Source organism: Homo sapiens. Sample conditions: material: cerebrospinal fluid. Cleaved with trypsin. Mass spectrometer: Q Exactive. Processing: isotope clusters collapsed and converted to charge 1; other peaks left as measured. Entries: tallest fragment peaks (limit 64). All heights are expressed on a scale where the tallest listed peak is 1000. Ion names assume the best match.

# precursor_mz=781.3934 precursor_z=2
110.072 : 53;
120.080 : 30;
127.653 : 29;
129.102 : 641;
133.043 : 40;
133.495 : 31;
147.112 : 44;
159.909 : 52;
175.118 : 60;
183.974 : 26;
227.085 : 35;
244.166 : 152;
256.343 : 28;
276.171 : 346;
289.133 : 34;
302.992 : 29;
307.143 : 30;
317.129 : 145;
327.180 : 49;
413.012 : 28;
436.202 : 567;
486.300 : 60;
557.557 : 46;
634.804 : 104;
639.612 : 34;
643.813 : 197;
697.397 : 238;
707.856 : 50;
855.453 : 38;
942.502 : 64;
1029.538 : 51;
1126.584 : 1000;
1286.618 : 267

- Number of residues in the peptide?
  Residues: 14.

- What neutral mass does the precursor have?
  1560.772 Da, the result of (m/z minus 1.00728) times 2.

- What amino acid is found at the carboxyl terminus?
  The residue is arginine (R).

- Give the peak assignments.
  y1 = 175.118 | y4 = 486.300 | y6 = 697.397 | y9 = 942.502 | y10 = 1029.538 | y11 = 1126.584 | y12 = 1286.618 | y12++ = 643.813 | y13++ = 707.856 | b2 = 276.171 | b3 = 436.202 | y12-H2O++ = 634.804 | KC(cam) internal = 289.133 | immonium F = 120.080 | immonium C(cam) = 133.043

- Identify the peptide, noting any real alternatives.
  1. FKC(cam)PSSGTPNPTLR (0.99)

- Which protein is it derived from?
  Fibroblast growth factor receptor 1 (FGFR1, P11362), residues 176 to 189.

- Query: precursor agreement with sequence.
  With a calculated m/z of 781.3932, the error comes to +0.2 ppm.

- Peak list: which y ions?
  y1, y4, y6, y9, y10, y11, y12 and y13.